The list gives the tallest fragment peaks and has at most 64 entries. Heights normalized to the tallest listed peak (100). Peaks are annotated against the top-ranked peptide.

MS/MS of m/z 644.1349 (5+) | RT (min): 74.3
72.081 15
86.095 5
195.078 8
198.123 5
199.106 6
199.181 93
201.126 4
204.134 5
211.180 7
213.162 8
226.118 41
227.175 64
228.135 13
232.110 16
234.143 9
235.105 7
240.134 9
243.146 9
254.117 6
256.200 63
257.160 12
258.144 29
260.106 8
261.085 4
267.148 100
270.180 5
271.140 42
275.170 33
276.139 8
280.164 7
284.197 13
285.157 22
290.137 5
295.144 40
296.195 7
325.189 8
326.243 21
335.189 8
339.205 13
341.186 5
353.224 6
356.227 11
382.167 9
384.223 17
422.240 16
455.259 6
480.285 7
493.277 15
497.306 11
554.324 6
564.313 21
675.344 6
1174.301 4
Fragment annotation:
275.170	y2 +QK
422.240	y3 +F
493.277	y4 +A
564.313	y5 +A
227.175	b2 +LL
284.197	b3 +G
497.306	b5 +NV
257.160	y2-H2O
258.144	y2-NH3
675.344	y6-NH3
480.285	b5-NH3
199.181	a2
256.200	a3
198.123	int PQ-CO
226.118	int PQ
228.135	int QV
232.110	int VC(+57.02)-CO
260.106	int VC(+57.02)
271.140	int GNV
285.157	int LGN
325.189	int PQV
384.223	int LGNV
72.081	V immonium
86.095	L/I immonium
Sequence: LLGNVLVC(+57.02)VLAH(+57.02)HFGHDFNPQVQAAFQK
Match probability: 0.05
Alternative assignments: LLGNVLVC(+57.02)VLAHH(+57.02)FGHDFNPQVQAAFQK - 0.05; LLGNVLVC(+57.02)VLAHHFGH(+57.02)DFNPQVQAAFQK - 0.05; LLGNVLVC(+57.02)VLAHHFGHD(+57.02)FNPQVQAAFQK - 0.05
Too few site-determining ions to place the modification firmly.
Neutral mass: 3215.638 Da

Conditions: Conditions of this sample: extract: tryptic peptide digest. Peptides were generated by digestion with trypsin. Instrument used: timsTOF HT.